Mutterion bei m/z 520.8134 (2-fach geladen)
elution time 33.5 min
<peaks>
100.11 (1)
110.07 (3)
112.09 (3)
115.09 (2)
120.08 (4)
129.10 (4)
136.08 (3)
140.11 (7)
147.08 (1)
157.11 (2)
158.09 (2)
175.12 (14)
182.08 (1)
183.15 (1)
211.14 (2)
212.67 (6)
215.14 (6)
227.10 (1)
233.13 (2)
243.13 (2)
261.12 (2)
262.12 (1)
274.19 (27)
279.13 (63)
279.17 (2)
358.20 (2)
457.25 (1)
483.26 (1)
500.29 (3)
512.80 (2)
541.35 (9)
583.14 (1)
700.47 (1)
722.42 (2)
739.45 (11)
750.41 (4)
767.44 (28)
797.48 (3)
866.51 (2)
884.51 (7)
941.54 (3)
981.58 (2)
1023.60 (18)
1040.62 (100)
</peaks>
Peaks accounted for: y1 175.12; y2 274.19; y4 500.29; y6 797.48; y7 884.51; b4 541.35; b6 767.44; b7 866.51; y1-H2O 157.11; y1-NH3 158.09; y4-NH3 483.26; b6-NH3 750.41; prec 1040.62; imm R-NH3 112.09
Top candidate: RSLK[Propionyl]PEVR, probability 90%
Molecular formula: C45H81N15O13; Theoretical neutral mass: 1039.6138 Da; Error: -1.5 ppm; Cleavages seen: 5 of 7; Precursor neutral mass: 1039.612 Da; Stretches of unproven order: L3-K4, P5-E6

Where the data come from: Organism(s): Saccharomyces cerevisiae. For digestion, trypsin was used. Measurements were performed with Q Exactive HF as the instrument.